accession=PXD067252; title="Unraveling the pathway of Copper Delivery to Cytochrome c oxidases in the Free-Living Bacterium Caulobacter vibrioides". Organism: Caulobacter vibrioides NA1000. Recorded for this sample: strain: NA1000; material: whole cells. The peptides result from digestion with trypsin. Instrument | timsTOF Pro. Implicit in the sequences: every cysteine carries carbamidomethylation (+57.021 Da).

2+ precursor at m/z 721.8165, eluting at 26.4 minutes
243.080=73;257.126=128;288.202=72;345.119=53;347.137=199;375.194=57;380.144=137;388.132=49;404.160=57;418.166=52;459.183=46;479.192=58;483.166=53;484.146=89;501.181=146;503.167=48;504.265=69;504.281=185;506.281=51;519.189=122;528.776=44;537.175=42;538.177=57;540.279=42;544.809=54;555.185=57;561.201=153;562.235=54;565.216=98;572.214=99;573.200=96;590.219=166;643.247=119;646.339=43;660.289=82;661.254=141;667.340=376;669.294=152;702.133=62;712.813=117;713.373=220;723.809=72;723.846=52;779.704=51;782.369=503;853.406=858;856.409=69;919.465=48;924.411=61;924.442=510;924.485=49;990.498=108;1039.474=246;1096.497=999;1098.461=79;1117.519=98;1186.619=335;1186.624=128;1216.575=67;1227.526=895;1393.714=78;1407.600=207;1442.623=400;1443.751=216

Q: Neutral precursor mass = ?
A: 1441.618 Da, obtained as 2 × (m/z − 1.00728).

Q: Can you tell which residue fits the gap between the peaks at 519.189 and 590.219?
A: The peaks are 71.030 apart, matching alanine (A) with residue mass 71.037.

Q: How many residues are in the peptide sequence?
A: 13 residues in total.

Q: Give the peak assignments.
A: y2 (288.20) | y4 (504.28) | y5 (667.34) | y6 (782.37) | y7 (853.41) | y8 (924.44) | y9 (1039.47) | y10 (1096.50) | y11 (1227.53) | b3 (347.14) | b4 (404.16) | b5 (519.19) | b6 (590.22) | b7 (661.25) | y12-H2O++ (669.29) | b5-H2O (501.18) | b6-H2O (572.21) | b6-NH3 (573.20) | b7-H2O (643.25) | p-H2O++ (712.81) | p (1442.62) | YSE internal (380.14)

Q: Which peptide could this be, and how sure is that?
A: SQMGDAADYSEIR [0.99]

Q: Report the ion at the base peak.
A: m/z 1096.497 is identified as y10, representing the last 10 residues (GDAADYSEIR), charge 1+.

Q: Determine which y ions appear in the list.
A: y2, y4, y5, y6, y7, y8, y9, y10 and y11.

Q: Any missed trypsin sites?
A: The peptide contains none.